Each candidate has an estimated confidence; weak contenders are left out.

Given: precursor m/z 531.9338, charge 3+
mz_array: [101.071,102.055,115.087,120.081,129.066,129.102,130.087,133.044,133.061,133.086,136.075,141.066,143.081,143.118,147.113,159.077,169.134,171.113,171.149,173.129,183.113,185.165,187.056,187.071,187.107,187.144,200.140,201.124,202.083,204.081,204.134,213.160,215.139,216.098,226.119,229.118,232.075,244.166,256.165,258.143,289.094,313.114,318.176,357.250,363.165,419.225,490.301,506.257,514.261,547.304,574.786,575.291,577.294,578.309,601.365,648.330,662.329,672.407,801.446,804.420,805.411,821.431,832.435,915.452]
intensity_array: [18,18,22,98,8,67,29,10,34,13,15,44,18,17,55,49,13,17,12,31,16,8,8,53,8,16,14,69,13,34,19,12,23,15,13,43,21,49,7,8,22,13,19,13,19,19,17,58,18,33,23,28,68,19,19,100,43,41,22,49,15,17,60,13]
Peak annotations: {"imm Q": 101.071, "imm E": 102.055, "imm F": 120.081, "y1-H2O": 129.102, "y1-NH3": 130.087, "y1": 147.113, "a2": 159.077, "b2": 187.071, "y2-NH3": 187.107, "y2": 204.134, "y3": 318.176, "int FTN": 363.165, "y4": 419.225, "y5": 506.257, "y6": 577.294, "y7": 648.330, "y9": 804.420, "y10-NH3": 915.452}
Proposed peptides:
  GEFTNLQGVAASTNGK	0.99
Modified residues: none
Monoisotopic mass: 1592.7794 Da
Precursor error: +0.1 ppm
From protein: Tripartite motif-containing protein 2 (TRIM2, Q9C040)
Position in protein: 484-499
Species: Homo sapiens
Measured neutral mass: 1592.780 Da

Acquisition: The biological material was derived from Homo sapiens. Sample details: material: colorectal tissue, microdissected cells (FFPE); clinical group: normal mucosa. Protease used: trypsin. Fragmentation = HCD.